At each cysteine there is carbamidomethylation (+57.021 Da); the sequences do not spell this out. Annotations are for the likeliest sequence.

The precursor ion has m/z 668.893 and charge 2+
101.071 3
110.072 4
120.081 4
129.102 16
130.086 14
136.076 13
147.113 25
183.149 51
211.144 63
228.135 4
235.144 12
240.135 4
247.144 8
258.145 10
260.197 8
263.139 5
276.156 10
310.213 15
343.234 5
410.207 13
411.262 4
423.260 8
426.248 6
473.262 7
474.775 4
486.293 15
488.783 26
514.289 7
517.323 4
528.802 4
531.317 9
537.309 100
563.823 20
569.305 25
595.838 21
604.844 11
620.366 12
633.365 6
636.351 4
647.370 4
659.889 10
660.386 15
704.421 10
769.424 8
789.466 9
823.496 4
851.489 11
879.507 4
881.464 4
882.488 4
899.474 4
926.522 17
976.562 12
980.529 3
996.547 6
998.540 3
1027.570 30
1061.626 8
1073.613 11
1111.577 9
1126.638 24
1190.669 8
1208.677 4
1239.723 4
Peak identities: 147.11 -> y1 | 276.16 -> y2 | 486.29 -> y4 | 633.37 -> y5 | 789.47 -> y6 | 926.52 -> y7 | 1027.57 -> y8 | 514.29 -> y8^2+ | 1126.64 -> y9 | 563.82 -> y9^2+ | 1239.72 -> y10 | 620.37 -> y10^2+ | 211.14 -> b2 | 310.21 -> b3 | 411.26 -> b4 | 704.42 -> b6 | 851.49 -> b7 | 426.25 -> b7^2+ | 474.78 -> b8^2+ | 1061.63 -> b9 | 531.32 -> b9^2+ | 1190.67 -> b10 | 595.84 -> b10^2+ | 129.10 -> y1-H2O | 130.09 -> y1-NH3 | 258.15 -> y2-H2O | 183.15 -> a2 | 823.50 -> a7 | 659.89 -> parent-H2O^2+ | 110.07 -> imm. H | 120.08 -> imm. F | 660.39 -> parent-H2O^2+ 13C
Ranked matches: {"PLVTHRFPLEK": "99%"}
Backbone bonds with an ion: 10 of 10
Protein match: Sorbitol dehydrogenase (SORD, Q00796)
Position in protein: 320-330
Species: Homo sapiens
Observed mass: 1335.771 Da
Order not shown by the fragments: none

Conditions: The material is from Homo sapiens. Experimental condition: method: Q Exactive, LC-MS/MS. Peptides were generated by digestion with trypsin. Fragment ions were generated by HCD.